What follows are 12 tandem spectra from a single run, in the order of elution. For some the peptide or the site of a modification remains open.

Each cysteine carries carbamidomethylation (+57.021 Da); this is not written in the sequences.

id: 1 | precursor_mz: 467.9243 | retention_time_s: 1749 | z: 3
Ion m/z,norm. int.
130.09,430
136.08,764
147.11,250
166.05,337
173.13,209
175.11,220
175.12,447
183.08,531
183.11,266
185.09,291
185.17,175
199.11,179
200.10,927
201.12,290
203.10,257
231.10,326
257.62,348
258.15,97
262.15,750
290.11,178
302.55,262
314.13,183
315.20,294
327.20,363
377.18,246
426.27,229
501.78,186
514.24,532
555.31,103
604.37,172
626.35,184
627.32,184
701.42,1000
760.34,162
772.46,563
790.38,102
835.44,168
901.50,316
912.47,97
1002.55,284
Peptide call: AQVTTEAPTKVEK
Posterior probability: 99%
Monoisotopic mass: 1400.7511 Da; Mass error: -0.0 ppm; Matched intensity: 42%; From protein: Ferredoxin--NADP reductase, chloroplastic (KK1_013115, A0A151TIC0)
Matched peaks: 130.09 y_1-NH3, 147.11 y_1, 183.08 b_2-NH3, 200.10 b_2, 258.15 y_2-H2O, 327.20 int PTK, 426.27 int PTKV, 501.78 y_9(2+), 555.31 int PTKVE, 604.37 y_5, 701.42 y_6, 772.46 y_7, 901.50 y_8, 1002.55 y_9

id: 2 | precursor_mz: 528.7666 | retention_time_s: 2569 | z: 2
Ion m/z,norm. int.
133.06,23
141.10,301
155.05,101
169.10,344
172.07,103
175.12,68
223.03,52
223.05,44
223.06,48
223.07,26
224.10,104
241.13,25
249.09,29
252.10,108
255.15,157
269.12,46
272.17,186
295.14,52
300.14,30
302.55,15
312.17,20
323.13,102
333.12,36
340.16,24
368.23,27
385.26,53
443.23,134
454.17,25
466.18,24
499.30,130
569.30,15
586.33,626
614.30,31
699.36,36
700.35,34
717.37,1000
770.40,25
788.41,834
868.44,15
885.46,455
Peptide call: GNPAMSNLPR
Posterior probability: 99%
Monoisotopic mass: 1055.5182 Da; Mass error: +0.4 ppm; Matched intensity: 92%; From protein: Ferredoxin--nitrite reductase, chloroplastic (KK1_046628, A0A151UD23)
Matched peaks: 141.10 int PA-CO, 155.05 b_2-NH3, 169.10 int PA, 172.07 b_2, 175.12 y_1, 241.13 a_3, 252.10 b_3-NH3, 255.15 y_2-NH3, 269.12 b_3, 272.17 y_2, 300.14 int PAM, 312.17 a_4, 323.13 b_4-NH3, 333.12 int MSN, 340.16 b_4, 368.23 y_3-NH3, 385.26 y_3, 443.23 y_8(2+), 454.17 b_5-NH3, 499.30 y_4, 569.30 y_5-NH3, 586.33 y_5, 614.30 int PAMSNL, 699.36 y_6-H2O, 700.35 y_6-NH3, 717.37 y_6, 770.40 y_7-H2O, 788.41 y_7, 868.44 y_8-NH3, 885.46 y_8

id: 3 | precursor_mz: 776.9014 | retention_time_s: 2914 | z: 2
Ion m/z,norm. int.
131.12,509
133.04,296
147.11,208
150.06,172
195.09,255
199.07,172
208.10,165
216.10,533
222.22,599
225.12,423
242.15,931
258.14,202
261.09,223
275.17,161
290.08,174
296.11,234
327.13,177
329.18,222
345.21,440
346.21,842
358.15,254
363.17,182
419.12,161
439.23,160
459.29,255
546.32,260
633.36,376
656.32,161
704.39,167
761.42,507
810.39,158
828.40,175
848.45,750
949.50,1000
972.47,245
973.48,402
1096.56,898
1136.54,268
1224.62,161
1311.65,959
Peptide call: IQSQFTSGASSIAQK
Posterior probability: 99%
Monoisotopic mass: 1551.7893 Da; Mass error: -0.7 ppm; Matched intensity: 64%; From protein: Bifunctional aspartate aminotransferase and glutamate/aspartate-prephenate aminotransferase (KK1_033237, A0A151RRR1)
Matched peaks: 147.11 y_1, 216.10 int QS, 225.12 b_2-NH3, 242.15 b_2, 258.14 y_2-NH3, 275.17 y_2, 329.18 b_3, 346.21 y_3, 363.17 int SQF, 439.23 b_4-H2O, 459.29 y_4, 546.32 y_5, 633.36 y_6, 704.39 y_7, 761.42 y_8, 848.45 y_9, 949.50 y_10, 1096.56 y_11, 1224.62 y_12, 1311.65 y_13

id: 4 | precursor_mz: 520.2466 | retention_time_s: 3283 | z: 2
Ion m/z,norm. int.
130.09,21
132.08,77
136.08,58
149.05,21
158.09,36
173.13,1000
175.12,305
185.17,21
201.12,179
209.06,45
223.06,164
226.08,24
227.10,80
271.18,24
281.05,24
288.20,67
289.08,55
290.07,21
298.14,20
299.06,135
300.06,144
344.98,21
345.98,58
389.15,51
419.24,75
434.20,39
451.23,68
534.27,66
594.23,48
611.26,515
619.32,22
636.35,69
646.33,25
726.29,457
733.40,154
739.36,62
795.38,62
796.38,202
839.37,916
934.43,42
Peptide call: TVIDCFER
Posterior probability: 99%
Monoisotopic mass: 1038.4804 Da; Mass error: -1.7 ppm; Matched intensity: 66%
Matched peaks: 158.09 y_1-NH3, 173.13 a_2, 175.12 y_1, 201.12 b_2, 389.15 int IDC, 434.20 y_3-NH3, 451.23 y_3, 594.23 y_4-NH3, 611.26 y_4, 726.29 y_5, 839.37 y_6

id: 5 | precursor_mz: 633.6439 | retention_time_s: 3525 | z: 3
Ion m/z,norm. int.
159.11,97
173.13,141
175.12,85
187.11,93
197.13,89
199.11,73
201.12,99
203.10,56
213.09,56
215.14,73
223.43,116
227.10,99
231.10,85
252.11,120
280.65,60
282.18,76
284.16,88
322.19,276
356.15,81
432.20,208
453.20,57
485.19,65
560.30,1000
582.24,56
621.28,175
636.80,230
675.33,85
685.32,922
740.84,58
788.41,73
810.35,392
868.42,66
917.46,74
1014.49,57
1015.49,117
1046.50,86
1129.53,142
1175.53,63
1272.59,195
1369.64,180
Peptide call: VSLTEPPEEEIDPCRK
Posterior probability: 99%
Monoisotopic mass: 1897.9091 Da; Mass error: +0.4 ppm; Matched intensity: 70%; From protein: 4-hydroxy-3-methylbut-2-en-1-yl diphosphate synthase (ferredoxin), chloroplastic (KK1_038311, A0A151RCK5)
Matched peaks: 159.11 a_2, 173.13 int SL-CO, 187.11 b_2, 197.13 int LT-H2O, 199.11 int EP-CO, 201.12 int SL, 203.10 int TE-CO, 213.09 int DP, 215.14 int LT, 227.10 int EP, 231.10 int TE, 280.65 y_4(2+), 282.18 b_3-H2O, 356.15 int PEE, 453.20 int EPPE, 485.19 int PEEE, 560.30 y_4, 582.24 int PPEEE, 636.80 y_10(2+), 675.33 y_5, 685.32 y_11(2+), 740.84 y_12-H2O(2+), 788.41 y_6, 917.46 y_7, 1046.50 y_8, 1175.53 y_9, 1272.59 y_10, 1369.64 y_11

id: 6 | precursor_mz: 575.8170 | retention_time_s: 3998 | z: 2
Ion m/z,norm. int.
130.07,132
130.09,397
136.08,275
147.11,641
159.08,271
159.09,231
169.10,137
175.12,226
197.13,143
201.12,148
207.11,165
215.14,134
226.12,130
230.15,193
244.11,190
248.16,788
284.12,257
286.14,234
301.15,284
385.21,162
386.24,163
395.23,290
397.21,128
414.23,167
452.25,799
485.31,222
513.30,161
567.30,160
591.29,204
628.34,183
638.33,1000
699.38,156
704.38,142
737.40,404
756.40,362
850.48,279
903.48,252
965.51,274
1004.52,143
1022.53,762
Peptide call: KGDLVWGFTK
Posterior probability: 99%
Monoisotopic mass: 1149.6182 Da; Mass error: +1.0 ppm; Matched intensity: 81%
Matched peaks: 130.09 y_1-NH3, 147.11 y_1, 159.09 immonium W, 169.10 b_2-NH3, 230.15 y_2-H2O, 244.11 int WG, 248.16 y_2, 284.12 b_3-NH3, 286.14 int GDL, 301.15 b_3, 385.21 int GDLV, 386.24 a_4, 395.23 y_3, 397.21 b_4-NH3, 414.23 b_4, 452.25 y_4, 485.31 a_5, 513.30 b_5, 567.30 prec-NH3(2+), 638.33 y_5, 699.38 b_6, 737.40 y_6, 756.40 b_7, 850.48 y_7, 903.48 b_8, 965.51 y_8, 1004.52 b_9, 1022.53 y_9

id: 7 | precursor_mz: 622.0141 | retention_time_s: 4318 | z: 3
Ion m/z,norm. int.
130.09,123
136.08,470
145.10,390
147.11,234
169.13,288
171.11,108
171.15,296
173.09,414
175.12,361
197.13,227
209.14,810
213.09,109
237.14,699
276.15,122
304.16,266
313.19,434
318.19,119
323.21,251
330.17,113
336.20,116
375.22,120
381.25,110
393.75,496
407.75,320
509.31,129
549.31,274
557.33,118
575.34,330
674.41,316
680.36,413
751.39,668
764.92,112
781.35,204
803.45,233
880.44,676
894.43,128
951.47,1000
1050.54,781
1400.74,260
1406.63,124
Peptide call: HVVKPGPVVAEAMFLNR
Posterior probability: 99%
Monoisotopic mass: 1863.0189 Da; Mass error: +0.8 ppm; Matched intensity: 58%; From protein: Pro-apoptotic serine protease NMA111 (KK1_020135, A0A151U9E2)
Matched peaks: 169.13 int PV-CO, 171.11 int VA, 175.12 y_1, 197.13 int PV, 209.14 a_2, 237.14 b_2, 318.19 b_3-H2O, 336.20 b_3, 407.75 b_8(2+), 549.31 y_4, 557.33 b_11(2+), 680.36 y_5, 751.39 y_6, 764.92 y_14(2+), 880.44 y_7, 951.47 y_8, 1050.54 y_9, 1400.74 y_13

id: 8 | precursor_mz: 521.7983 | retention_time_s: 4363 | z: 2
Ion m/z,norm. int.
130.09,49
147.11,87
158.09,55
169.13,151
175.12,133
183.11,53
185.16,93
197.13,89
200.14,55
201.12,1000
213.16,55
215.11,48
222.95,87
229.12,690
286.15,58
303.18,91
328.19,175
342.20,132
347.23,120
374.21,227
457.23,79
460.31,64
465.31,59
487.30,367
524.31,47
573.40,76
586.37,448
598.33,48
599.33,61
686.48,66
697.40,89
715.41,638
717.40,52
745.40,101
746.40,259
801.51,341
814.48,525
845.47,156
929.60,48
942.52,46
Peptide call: DIVEVIAAGR
Posterior probability: 99%
Monoisotopic mass: 1041.5819 Da; Mass error: +0.2 ppm; Matched intensity: 70%; From protein: 60S acidic ribosomal protein P2B (KK1_006477, A0A151U3E9)
Matched peaks: 158.09 y_1-NH3, 175.12 y_1, 185.16 int IV-CO, 201.12 a_2, 213.16 int IV, 215.11 y_2-NH3, 229.12 b_2, 286.15 y_3-NH3, 303.18 y_3, 328.19 b_3, 342.20 int IVE, 374.21 y_4, 457.23 b_4, 487.30 y_5, 586.37 y_6, 697.40 y_7-H2O, 715.41 y_7, 814.48 y_8

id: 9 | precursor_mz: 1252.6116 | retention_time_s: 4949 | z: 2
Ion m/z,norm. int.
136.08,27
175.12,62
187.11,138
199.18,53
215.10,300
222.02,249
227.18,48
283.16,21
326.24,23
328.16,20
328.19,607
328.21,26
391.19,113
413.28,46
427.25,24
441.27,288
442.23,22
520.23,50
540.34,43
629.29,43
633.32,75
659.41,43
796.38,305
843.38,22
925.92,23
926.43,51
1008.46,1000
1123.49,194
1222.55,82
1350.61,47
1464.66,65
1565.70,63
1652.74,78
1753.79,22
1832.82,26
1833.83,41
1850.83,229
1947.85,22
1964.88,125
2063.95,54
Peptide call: DVLIVNPTSTNQVDPDYLESER
Posterior probability: 99%
Monoisotopic mass: 2503.2078 Da; Mass error: +0.3 ppm; Matched intensity: 90%; From protein: ACT domain-containing protein (KK1_002252, A0A151SMM2)
Matched peaks: 136.08 immonium Y, 175.12 y_1, 187.11 a_2, 199.18 int LI-CO, 215.10 b_2, 227.18 int LI, 326.24 int VLI, 328.19 b_3, 391.19 y_3, 413.28 a_4, 441.27 b_4, 520.23 y_4, 540.34 b_5, 629.29 int PTSTNQ, 633.32 y_5, 796.38 y_6, 925.92 y_16(2+), 1008.46 y_8, 1123.49 y_9, 1222.55 y_10, 1350.61 y_11, 1464.66 y_12, 1565.70 y_13, 1652.74 y_14, 1753.79 y_15, 1832.82 y_16-H2O, 1833.83 y_16-NH3, 1850.83 y_16, 1947.85 y_17-NH3, 1964.88 y_17, 2063.95 y_18

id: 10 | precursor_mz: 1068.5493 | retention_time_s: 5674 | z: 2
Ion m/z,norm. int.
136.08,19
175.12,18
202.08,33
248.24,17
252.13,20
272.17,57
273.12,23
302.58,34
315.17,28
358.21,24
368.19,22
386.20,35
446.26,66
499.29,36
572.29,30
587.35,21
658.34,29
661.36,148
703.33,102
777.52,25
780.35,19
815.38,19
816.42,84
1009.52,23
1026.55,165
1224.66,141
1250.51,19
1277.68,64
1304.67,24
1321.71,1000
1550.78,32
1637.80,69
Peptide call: IASNLSNDPPTPLIMWNPR
Posterior probability: 99%
Monoisotopic mass: 2135.0834 Da; Mass error: +0.3 ppm; Matched intensity: 86%; From protein: DUF1995 domain-containing protein (KK1_007011, A0A151U4W2)
Matched peaks: 175.12 y_1, 202.08 int SN, 272.17 y_2, 273.12 int ASN, 315.17 int SNL, 358.21 a_4, 368.19 b_4-H2O, 386.20 b_4, 499.29 b_5, 572.29 y_4, 661.36 y_11(2+), 703.33 y_5, 815.38 b_8, 816.42 y_6, 1009.52 y_8-NH3, 1026.55 y_8, 1224.66 y_10, 1304.67 y_11-NH3, 1321.71 y_11, 1550.78 y_13, 1637.80 y_14

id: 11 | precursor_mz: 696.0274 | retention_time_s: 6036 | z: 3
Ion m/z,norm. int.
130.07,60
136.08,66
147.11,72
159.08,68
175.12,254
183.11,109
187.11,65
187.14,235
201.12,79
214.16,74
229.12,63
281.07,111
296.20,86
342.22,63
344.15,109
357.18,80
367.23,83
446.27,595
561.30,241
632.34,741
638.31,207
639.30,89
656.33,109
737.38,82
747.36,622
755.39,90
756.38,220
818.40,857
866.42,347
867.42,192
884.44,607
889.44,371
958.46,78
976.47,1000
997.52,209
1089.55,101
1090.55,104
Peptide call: QIGLEDVEILSAADADSLAR
Posterior probability: 99%
Monoisotopic mass: 2085.0590 Da; Mass error: +0.7 ppm; Matched intensity: 87%; From protein: leucine--tRNA ligase (KK1_013476, A0A151TJE3)
Matched peaks: 159.08 int SA, 175.12 y_1, 183.11 int LS-H2O, 201.12 int LS, 214.16 a_2, 229.12 int VE, 344.15 int EDV, 446.27 y_4, 561.30 y_5, 632.34 y_6, 638.31 b_6-H2O, 639.30 b_6-NH3, 656.33 b_6, 737.38 b_7-H2O, 747.36 y_7, 755.39 b_7, 818.40 y_8, 866.42 b_8-H2O, 867.42 b_8-NH3, 884.44 b_8, 889.44 y_9, 958.46 y_10-H2O, 976.47 y_10, 997.52 b_9, 1089.55 y_11, 1090.55 y_11 iso1

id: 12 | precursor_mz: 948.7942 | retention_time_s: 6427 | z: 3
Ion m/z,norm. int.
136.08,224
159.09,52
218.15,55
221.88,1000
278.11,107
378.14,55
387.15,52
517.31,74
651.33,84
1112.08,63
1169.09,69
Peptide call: YNTEDAEAVKAAEEAHQELLDWLAK
Posterior probability: 60%
Matched peaks: 136.08 immonium Y, 159.09 immonium W, 218.15 y_2, 278.11 b_2, 387.15 int DAEA, 517.31 y_4, 1169.09 y_21(2+)

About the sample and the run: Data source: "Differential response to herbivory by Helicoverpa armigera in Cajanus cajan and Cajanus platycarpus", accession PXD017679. Sample from Cajanus cajan. Conditions of this sample: material: leaf. Proteolysis: trypsin. Run on Q Exactive HF.